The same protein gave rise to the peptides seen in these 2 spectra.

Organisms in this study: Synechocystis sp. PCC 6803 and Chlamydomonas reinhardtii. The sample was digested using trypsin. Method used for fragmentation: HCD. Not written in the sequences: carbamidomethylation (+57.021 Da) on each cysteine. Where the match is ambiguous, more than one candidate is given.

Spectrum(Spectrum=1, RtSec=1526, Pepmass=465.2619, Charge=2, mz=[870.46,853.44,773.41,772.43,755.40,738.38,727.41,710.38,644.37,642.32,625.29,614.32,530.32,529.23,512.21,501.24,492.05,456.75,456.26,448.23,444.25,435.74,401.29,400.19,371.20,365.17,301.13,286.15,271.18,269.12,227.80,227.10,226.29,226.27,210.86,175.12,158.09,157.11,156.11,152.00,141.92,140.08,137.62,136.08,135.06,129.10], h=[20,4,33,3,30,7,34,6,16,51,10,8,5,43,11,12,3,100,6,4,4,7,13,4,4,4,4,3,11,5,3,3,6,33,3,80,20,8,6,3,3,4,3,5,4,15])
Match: RENELLR, secure, 99%
What each peak is:
y1: 175.12
y3: 401.29
y4: 530.32
y5: 644.37
y6: 773.41
b2: 286.15
b3: 400.19
b4: 529.23
b5: 642.32
b6: 755.40
y1-H2O: 157.11
y1-NH3: 158.09
y2-NH3: 271.18
b2-NH3: 269.12
b4-NH3: 512.21
b5-NH3: 625.29
b6-NH3: 738.38
a4: 501.24
a5: 614.32
a6: 727.41
p-H2O++: 456.26
p-NH3++: 456.75

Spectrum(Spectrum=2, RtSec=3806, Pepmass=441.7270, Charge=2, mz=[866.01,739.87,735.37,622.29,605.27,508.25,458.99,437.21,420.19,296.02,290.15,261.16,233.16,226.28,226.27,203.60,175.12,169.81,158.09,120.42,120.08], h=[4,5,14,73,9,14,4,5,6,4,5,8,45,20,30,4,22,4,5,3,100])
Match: FLNAFDR, secure, 99%
What each peak is:
y1: 175.12
y2: 290.15
y3: 437.21
y4: 508.25
y5: 622.29
y6: 735.37
b2: 261.16
y1-NH3: 158.09
y3-NH3: 420.19
y5-NH3: 605.27
a2: 233.16
imm. F: 120.08

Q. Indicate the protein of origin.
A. 1,4-alpha-glucan branching enzyme (CHLRE_10g444700v5, A0A2K3DAR1, Chlamydomonas reinhardtii).

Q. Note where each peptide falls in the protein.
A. RENELLR (45-51), FLNAFDR (719-725).

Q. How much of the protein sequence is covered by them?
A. 14 of its 868 residues (2%).